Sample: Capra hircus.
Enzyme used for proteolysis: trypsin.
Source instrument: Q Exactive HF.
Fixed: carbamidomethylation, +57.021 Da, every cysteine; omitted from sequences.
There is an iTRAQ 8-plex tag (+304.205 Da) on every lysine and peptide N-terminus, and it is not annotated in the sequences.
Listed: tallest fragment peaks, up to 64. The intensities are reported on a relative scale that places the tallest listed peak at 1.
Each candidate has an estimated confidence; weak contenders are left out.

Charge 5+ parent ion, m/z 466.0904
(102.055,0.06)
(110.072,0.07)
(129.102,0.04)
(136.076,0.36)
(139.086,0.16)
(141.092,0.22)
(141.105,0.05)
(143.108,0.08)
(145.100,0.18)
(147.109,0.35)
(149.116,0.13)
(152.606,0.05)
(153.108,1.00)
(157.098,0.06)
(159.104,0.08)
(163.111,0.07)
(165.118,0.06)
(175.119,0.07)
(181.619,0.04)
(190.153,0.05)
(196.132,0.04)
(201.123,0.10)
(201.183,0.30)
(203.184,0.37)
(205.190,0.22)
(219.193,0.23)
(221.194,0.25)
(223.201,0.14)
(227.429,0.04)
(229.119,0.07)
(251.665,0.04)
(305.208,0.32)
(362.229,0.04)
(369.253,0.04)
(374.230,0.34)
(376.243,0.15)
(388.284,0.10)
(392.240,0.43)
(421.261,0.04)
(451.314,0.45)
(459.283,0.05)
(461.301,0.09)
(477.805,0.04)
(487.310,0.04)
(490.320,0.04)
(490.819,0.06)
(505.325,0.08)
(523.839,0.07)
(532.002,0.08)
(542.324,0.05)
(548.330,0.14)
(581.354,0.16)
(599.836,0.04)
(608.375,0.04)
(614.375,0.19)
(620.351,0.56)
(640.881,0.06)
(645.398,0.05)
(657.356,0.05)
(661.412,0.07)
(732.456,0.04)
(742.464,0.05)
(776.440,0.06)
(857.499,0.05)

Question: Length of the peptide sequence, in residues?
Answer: Number of residues: 9.

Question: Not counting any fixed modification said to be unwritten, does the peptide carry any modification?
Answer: No, nothing to report.

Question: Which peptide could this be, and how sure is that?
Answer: {"SIDLKDKYK": 0.99}

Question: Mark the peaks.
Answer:
136.076  immonium Y
305.208  tag ion
392.240  b1
451.314  y1
487.310  b2-H2O
505.325  b2
523.839  y3^2
532.002  y5^3
581.354  y4^2
614.375  y2
620.351  b3
640.881  b6^2
661.412  DLK internal
776.440  DLKD internal

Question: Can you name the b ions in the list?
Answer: b1, b2, b3 and b6.

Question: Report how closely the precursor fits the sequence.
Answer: Expected m/z 466.0941; deviation -8.0 ppm.

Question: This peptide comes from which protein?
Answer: 60 kDa heat shock protein, mitochondrial (HSPD1, A0A452DQM6), residues 83 to 91; it is shared, with other genes numbering 2.